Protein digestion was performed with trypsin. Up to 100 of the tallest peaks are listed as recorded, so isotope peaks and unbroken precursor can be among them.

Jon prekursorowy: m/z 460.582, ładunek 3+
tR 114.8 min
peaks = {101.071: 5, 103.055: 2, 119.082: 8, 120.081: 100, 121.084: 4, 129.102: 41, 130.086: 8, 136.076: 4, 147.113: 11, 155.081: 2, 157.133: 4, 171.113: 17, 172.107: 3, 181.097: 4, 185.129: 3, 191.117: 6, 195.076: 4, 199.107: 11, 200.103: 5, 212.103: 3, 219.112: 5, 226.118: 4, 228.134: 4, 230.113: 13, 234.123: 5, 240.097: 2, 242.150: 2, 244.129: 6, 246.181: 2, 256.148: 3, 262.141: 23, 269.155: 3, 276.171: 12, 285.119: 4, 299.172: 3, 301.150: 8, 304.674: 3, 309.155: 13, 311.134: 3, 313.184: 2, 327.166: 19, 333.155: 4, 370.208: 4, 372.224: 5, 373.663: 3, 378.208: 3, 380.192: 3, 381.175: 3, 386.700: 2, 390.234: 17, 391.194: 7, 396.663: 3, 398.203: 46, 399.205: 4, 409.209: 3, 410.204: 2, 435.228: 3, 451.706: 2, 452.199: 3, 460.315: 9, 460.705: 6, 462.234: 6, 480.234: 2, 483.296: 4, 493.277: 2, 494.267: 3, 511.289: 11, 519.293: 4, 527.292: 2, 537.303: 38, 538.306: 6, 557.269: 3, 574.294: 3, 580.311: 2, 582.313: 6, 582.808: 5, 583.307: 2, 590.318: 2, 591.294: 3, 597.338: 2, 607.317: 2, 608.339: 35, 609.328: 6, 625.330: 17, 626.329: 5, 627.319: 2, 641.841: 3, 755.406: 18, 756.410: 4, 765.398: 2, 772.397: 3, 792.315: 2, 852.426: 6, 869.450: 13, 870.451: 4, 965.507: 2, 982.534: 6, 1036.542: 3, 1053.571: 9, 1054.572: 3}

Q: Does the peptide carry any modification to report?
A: No modifications to list.

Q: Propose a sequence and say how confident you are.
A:
1. PTQALNFAFKDK, 0.99

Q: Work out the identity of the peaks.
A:
  101.071 Imm-Q
  120.081 Imm-F
  121.084 Imm-F M+1
  129.102 y1-H2O
  130.086 y1-NH3
  147.113 y1
  157.133 int. AL-CO
  171.113 a2
  172.107 int. QA-CO
  181.097 b2-H2O
  185.129 int. AL
  191.117 int. FA-CO
  199.107 b2
  200.103 int. QA
  212.103 int. TQ-H2O
  219.112 int. FA
  228.134 int. LN
  230.113 int. TQ
  244.129 y2-H2O
  262.141 y2
  269.155 y4^2
  276.171 int. FK
  299.172 a3
  301.150 int. TQA
  304.674 y5^2
  309.155 b3-H2O
  313.184 int. QAL
  327.166 b3
  333.155 int. NFA
  370.208 a4
  372.224 y3-H2O
  378.208 y6^2
  380.192 b4-H2O
  381.175 b4-NH3
  390.234 y3
  391.194 int. FKD
  398.203 b4
  399.205 b4 M+1
  435.228 y7^2
  462.234 int. AFKD
  493.277 b5-H2O
  511.289 b5
  519.293 y4-H2O
  527.292 y9^2
  537.303 y4
  538.306 y4 M+1
  582.313 y10-H2O^2
  597.338 a6
  607.317 b6-H2O
  608.339 y5
  625.330 b6
  626.329 b6 M+1
  641.841 y11^2
  755.406 y6
  756.410 y6 M+1
  772.397 b7
  852.426 y7-NH3
  869.450 y7
  870.451 y7 M+1
  965.507 y8-NH3
  982.534 y8
  1036.542 y9-NH3
  1053.571 y9
  1054.572 y9 M+1